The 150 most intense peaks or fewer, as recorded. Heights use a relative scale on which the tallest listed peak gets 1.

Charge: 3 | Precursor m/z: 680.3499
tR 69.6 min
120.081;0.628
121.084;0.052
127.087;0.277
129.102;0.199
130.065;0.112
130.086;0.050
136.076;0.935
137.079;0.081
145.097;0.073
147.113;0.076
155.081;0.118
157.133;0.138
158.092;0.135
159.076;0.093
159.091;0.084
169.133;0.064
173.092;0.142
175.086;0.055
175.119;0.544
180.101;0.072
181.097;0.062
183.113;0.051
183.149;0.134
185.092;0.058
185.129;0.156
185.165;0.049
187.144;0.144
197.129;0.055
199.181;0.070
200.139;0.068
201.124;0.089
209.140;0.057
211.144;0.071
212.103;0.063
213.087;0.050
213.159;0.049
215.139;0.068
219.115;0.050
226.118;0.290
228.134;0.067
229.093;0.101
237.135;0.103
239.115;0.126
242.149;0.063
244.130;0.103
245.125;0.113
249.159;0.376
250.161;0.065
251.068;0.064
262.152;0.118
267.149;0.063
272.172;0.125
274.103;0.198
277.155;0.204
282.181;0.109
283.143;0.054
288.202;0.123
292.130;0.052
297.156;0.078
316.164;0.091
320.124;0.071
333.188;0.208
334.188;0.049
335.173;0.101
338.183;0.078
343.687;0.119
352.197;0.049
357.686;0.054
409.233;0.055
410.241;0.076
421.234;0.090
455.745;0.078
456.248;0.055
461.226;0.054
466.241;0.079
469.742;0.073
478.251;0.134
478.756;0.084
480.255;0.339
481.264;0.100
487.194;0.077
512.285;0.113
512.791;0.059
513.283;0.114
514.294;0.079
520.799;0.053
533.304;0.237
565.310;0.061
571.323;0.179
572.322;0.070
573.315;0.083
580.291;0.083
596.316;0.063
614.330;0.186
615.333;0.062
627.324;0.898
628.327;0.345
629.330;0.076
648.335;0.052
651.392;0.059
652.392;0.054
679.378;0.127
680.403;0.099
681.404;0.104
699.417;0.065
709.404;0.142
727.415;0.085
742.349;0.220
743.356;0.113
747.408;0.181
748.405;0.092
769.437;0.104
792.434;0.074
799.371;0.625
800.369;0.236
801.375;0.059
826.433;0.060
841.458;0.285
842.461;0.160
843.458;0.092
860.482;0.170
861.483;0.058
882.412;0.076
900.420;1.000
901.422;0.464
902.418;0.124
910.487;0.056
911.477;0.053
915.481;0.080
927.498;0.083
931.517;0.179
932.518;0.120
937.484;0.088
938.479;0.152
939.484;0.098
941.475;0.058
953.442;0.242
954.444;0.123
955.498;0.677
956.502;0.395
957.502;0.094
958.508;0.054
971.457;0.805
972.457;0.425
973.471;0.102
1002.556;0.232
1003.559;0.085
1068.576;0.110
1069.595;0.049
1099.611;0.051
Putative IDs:
1) YLVHTINNLATGDFFASR - 99%
Error: +0.3 ppm
Intensity explained: 69%
Bonds covered: 16 of 17
Protein match: Uncharacterized protein (PTSG_06936, F2UF84)
Location: 122-139
Residues whose order the peaks leave open: V3-H4
Labelled peaks:
y1 175.119
y2 262.152
y3 333.188
y4 480.255
y5 627.324
y6 742.349
y7 799.371
y8 900.420
y9 971.457
y17++ 938.479
b2 277.155
b4 513.283
b5 614.330
b6 727.415
b7 841.458
b7++ 421.234
b8 955.498
b8++ 478.251
b9 1068.576
y1-NH3 158.092
y2-NH3 245.125
y3-NH3 316.164
y8-H2O 882.412
y9-H2O 953.442
b5-H2O 596.316
b6-H2O 709.404
b8-H2O 937.484
b8-NH3++ 469.742
a2 249.159
a6 699.417
a8 927.498
AT-CO internal 145.097
AT-H2O internal 155.081
LA-CO internal 157.133
TG internal 159.076
AT internal 173.092
LA internal 185.129
LV-CO internal 185.165
TI-CO internal 187.144
TI-H2O internal 197.129
IN-CO internal 200.139
VH-CO internal 209.140
LV internal 213.159
TI internal 215.139
FA internal 219.115
IN internal 228.134
NN internal 229.093
VH internal 237.135
HT internal 239.115
TGD internal 274.103
GDF internal 320.124
HTI-H2O internal 334.188
VHT internal 338.183
HTI internal 352.197
HTIN internal 466.241
Imm-F 120.081
Imm-Y 136.076
Imm-F 13C 121.084
Imm-Y 13C 137.079
a2 13C 250.161
b8++ 13C 478.756
b5 13C 615.333
y5 13C 628.327
y5 13C2 629.330
y6 13C 743.356
y7 13C 800.369
y7 13C2 801.375
b7 13C 842.461
b7 13C2 843.458
y8 13C 901.422
y8 13C2 902.418
y9-H2O 13C 954.444
b8 13C 956.502
b8 13C2 957.502
b8 13C3 958.508
y9 13C 972.457

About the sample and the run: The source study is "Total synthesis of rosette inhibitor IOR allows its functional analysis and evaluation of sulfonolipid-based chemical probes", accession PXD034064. Digest: trypsin.